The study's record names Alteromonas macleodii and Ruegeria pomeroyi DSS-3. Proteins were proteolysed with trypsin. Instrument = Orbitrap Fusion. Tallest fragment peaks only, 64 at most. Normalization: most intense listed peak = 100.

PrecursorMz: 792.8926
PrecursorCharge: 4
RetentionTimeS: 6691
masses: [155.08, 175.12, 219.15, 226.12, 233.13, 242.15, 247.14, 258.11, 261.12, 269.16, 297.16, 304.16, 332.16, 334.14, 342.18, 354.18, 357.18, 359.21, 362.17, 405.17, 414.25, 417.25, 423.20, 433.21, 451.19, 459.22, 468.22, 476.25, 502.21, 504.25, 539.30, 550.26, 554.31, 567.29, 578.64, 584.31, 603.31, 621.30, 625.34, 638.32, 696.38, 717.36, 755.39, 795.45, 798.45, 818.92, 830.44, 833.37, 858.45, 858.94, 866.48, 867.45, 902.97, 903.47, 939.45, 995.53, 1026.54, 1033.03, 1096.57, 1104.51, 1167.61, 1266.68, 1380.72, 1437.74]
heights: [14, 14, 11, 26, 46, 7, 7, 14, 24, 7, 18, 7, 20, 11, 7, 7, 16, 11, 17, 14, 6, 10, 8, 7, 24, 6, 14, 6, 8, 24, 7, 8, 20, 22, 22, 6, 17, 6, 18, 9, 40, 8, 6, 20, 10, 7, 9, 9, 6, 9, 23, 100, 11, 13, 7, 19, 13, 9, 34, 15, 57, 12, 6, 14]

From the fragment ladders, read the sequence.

The neutral mass is 3167.541 Da for the 4+ precursor at m/z 792.8926.

y ladder from the C-terminus, baseline water + proton = 19.018:
y1 175.12: +156.10 = R
y2 304.16: +129.04 = E
y3 417.25: +113.09 = L/I
y4 554.31: +137.06 = H
y5 625.34: +71.03 = A
y6 696.38: +71.04 = A
y7 795.45: +99.07 = V
y8 866.48: +71.03 = A
y9 995.53: +129.05 = E
y10 1096.57: +101.04 = T
y11 1167.61: +71.04 = A
y12 1266.68: +99.07 = V
y13 1380.72: +114.04 = N
y14 1437.74: +57.02 = G
The last y ion falls 1730.81 short of MH+, which corresponds to an unassigned stretch

The b-ion series, read from the N-terminus, with a start of 1.007 (one proton):
b2 247.14: +246.13 = a gap that fits F + V (order open)
b3 362.17: +115.03 = D
b4 433.21: +71.04 = A
b5 504.25: +71.04 = A
b6 603.31: +99.06 = V
b(n) 717.36: +114.05 = a mass that would fit N, or G + G
b(n) 830.44: +113.08 = L/I
b(n) 1104.51: +274.07 = a gap that fits C(+57.02) + N (order open)

Given the precursor mass, the b ion at 1104.51 and the y ion at 1437.74 break bonds that are 627.31 apart: an unassigned stretch

Combined: {246.13}DAAV{114.05}L{274.07}{627.31}GNVATEAVAAHLER. These steps give only the mass of each gap. L = Leu or Ile.

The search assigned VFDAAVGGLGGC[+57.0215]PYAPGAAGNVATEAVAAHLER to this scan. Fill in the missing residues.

Gap 246.13 -> VF (246.137)
Gap 114.05 -> GG (114.043)
Gap 274.07 -> GGC[+57.0215] (274.074)
Gap 627.31 -> PYAPGAA (627.302)
Its calculated mass is 3167.546 Da, and the precursor gives 3167.541.

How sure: secure, 99%
Explained peaks: 155.08 (internal PG) | 175.12 (y1) | 219.15 (a2) | 226.12 (internal APG) | 233.13 (internal PY-CO) | 242.15 (internal AAV) | 247.14 (b2) | 258.11 (internal DAA) | 261.12 (internal PY) | 297.16 (internal APGA) | 304.16 (y2) | 332.16 (internal PYA) | 334.14 (internal FDA) | 342.18 (internal AGNV) | 354.18 (internal PGAAG) | 357.18 (internal DAAV) | 362.17 (b3) | 405.17 (internal FDAA) | 417.25 (y3) | 433.21 (b4) | 468.22 (internal PGAAGN) | 476.25 (a5) | 504.25 (b5) | 554.31 (y4) | 578.64 (y18^3+) | 584.31 (y11^2+) | 603.31 (b6) | 625.34 (y5) | 696.38 (y6) | 717.36 (b8) | 795.45 (y7) | 818.92 (y17^2+) | 830.44 (b9) | 858.45 (y18-H2O^2+) | 858.94 (y18-NH3^2+) | 866.48 (y8) | 867.45 (y18^2+) | 902.97 (y19^2+) | 903.47 (y19^2+ isotope) | 995.53 (y9) | 1033.03 (y21^2+) | 1096.57 (y10) | 1104.51 (b12) | 1167.61 (y11) | 1266.68 (y12) | 1380.72 (y13) | 1437.74 (y14)